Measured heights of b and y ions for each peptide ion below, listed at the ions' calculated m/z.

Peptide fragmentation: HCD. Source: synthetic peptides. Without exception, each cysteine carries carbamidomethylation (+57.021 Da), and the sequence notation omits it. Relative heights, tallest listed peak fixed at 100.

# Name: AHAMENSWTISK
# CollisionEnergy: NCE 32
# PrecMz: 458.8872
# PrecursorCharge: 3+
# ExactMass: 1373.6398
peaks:
147.113 / 78 "y1"
209.103 / 70 "b2"
224.642 / 2 "y4^2"
234.145 / 100 "y2"
280.140 / 57 "b3"
347.229 / 31 "y3"
361.198 / 2 "y6^2"
411.181 / 20 "b4"
448.277 / 75 "y4"
540.224 / 22 "b5"
634.356 / 25 "y5"
654.266 / 16 "b6"
721.388 / 8 "y6"
741.298 / 17 "b7"
835.431 / 3 "y7"

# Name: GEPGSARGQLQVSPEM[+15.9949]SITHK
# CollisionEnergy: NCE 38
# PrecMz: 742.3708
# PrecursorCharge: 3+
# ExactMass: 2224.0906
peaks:
147.113 / 26 "y1"
187.071 / 57 "b2"
284.172 / 84 "y2"
385.219 / 100 "y3"
431.210 / 7 "y7^2"
477.244 / 6 "b10^2"
479.737 / 67 "y8^2"
499.215 / 6 "b6"
523.253 / 24 "y9^2"
585.336 / 42 "y5"
732.371 / 36 "y6"
840.396 / 8 "b9"
861.413 / 27 "y7"
953.480 / 23 "b10"
958.466 / 96 "y8"
971.494 / 14 "y18^2"
1020.021 / 21 "y19^2"
1045.498 / 56 "y9"
1081.538 / 80 "b11"
1144.567 / 24 "y10"
1267.639 / 10 "b13"

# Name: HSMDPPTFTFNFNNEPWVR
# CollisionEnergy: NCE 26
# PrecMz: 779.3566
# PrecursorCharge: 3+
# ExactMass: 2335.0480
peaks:
175.119 / 34 "y1"
225.098 / 5 "b2"
274.187 / 7 "y2"
279.163 / 8 "y4^2"
383.663 / 3 "b7^2"
460.267 / 4 "y3"
471.166 / 49 "b4"
507.721 / 24 "b9^2"
531.262 / 4 "y8^2"
557.319 / 100 "y4"
568.218 / 9 "b5"
588.283 / 4 "y9^2"
638.277 / 2 "b11^2"
661.817 / 4 "y10^2"
665.271 / 3 "b6"
686.362 / 22 "y5"
711.811 / 26 "b12^2"
766.319 / 23 "b7"
800.405 / 28 "y6"
825.854 / 3 "b14^2"
913.387 / 29 "b8"
914.448 / 50 "y7"
933.452 / 3 "y15^2"
1014.435 / 27 "b9"
1061.516 / 27 "y8"
1161.503 / 13 "b10"
1175.559 / 30 "y9"
1275.546 / 12 "b11"
1322.628 / 9 "y10"

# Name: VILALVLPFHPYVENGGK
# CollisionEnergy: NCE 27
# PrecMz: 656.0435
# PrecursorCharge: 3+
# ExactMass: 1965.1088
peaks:
147.113 / 3 "y1"
204.134 / 2 "y2"
213.160 / 63 "b2"
261.156 / 2 "y3"
326.244 / 22 "b3"
397.281 / 38 "b4"
500.746 / 3 "y9^2"
510.365 / 16 "b5"
609.433 / 4 "b6"
622.807 / 79 "y11^2"
679.349 / 61 "y12^2"
728.883 / 57 "y13^2"
785.425 / 67 "y14^2"
820.943 / 61 "y15^2"
863.426 / 28 "y8"
877.485 / 100 "y16^2"
1000.485 / 8 "y9"
1244.606 / 39 "y11"
1357.690 / 3 "y12"

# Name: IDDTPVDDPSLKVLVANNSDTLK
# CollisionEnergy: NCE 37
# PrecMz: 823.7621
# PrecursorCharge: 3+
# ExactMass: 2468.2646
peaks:
147.113 / 44 "y1"
229.118 / 100 "b2"
260.197 / 21 "y2"
344.145 / 85 "b3"
361.245 / 36 "y3"
445.193 / 25 "b4"
476.271 / 23 "y4"
563.304 / 26 "y5"
677.346 / 17 "y6"
791.389 / 31 "y7"
799.959 / 22 "y15^2"
862.427 / 71 "y8"
961.495 / 51 "y9"
1013.047 / 11 "y19^2"
1074.579 / 55 "y10"
1173.647 / 47 "y11"
1301.742 / 21 "y12"
1598.911 / 14 "y15"

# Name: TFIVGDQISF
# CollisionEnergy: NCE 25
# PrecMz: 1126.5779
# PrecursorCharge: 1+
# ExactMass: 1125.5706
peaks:
166.086 / 1 "y1"
249.123 / 21 "b2"
253.118 / 3 "y2"
362.207 / 50 "b3"
366.202 / 3 "y3"
461.276 / 27 "b4"
494.261 / 9 "y4"
518.297 / 10 "b5"
609.288 / 3 "y5"
633.324 / 24 "b6"
666.309 / 11 "y6"
761.383 / 91 "b7"
765.378 / 41 "y7"
874.467 / 100 "b8"
878.462 / 16 "y8"
961.499 / 24 "b9"

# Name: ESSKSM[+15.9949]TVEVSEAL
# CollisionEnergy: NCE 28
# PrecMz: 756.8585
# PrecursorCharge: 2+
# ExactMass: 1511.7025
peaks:
132.102 / 50 "y1"
203.139 / 100 "y2"
217.082 / 81 "b2"
332.182 / 8 "y3"
419.214 / 17 "y4"
498.221 / 76 "b9^2"
547.755 / 26 "b10^2"
591.271 / 27 "b11^2"
691.311 / 16 "b13^2"
692.337 / 15 "y13^2"
767.324 / 20 "b7"
866.392 / 49 "b8"
995.435 / 65 "b9"
1094.503 / 49 "b10"
1181.535 / 29 "b11"
1310.578 / 18 "b12"

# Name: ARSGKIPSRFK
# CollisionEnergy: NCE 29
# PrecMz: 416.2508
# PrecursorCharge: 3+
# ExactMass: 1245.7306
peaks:
147.113 / 5 "y1"
228.146 / 3 "b2"
250.651 / 7 "b5^2"
307.193 / 27 "b6^2"
317.687 / 58 "y5^2"
372.199 / 6 "b4"
374.229 / 3 "y6^2"
500.294 / 70 "b5"
537.314 / 17 "y4"
613.378 / 16 "b6"
634.367 / 100 "y5"

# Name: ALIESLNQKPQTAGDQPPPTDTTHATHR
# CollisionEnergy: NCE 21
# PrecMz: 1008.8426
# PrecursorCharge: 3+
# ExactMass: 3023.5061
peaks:
175.119 / 4 "y1"
185.128 / 2 "b2"
298.213 / 2 "b3"
412.212 / 4 "y7^2"
413.226 / 2 "y3"
427.255 / 2 "b4"
484.263 / 2 "y4"
514.287 / 3 "b5"
617.302 / 7 "y11^2"
627.371 / 3 "b6"
665.829 / 100 "y12^2"
722.369 / 4 "y6"
729.858 / 18 "y13^2"
741.414 / 2 "b7"
783.910 / 2 "b15^2"
815.882 / 5 "y15^2"
823.417 / 4 "y7"
847.939 / 14 "b16^2"
851.401 / 2 "y16^2"
869.473 / 6 "b8"
896.465 / 6 "b17^2"
901.924 / 3 "y17^2"
938.444 / 2 "y8"
1014.480 / 24 "y19^2"
1078.528 / 7 "y20^2"
1101.556 / 2 "b21^2"
1136.544 / 4 "y10"
1142.557 / 2 "y21^2"
1199.578 / 9 "y22^2"
1233.597 / 14 "y11"
1256.120 / 2 "y23^2"
1299.636 / 7 "y24^2"
1306.651 / 2 "b25^2"
1330.650 / 14 "y12"
1364.158 / 2 "y25^2"
1394.764 / 2 "b13"
1420.700 / 1 "y26^2"
1425.704 / 2 "b27^2"
1458.708 / 1 "y13"
1566.812 / 8 "b15"
1694.871 / 16 "b16"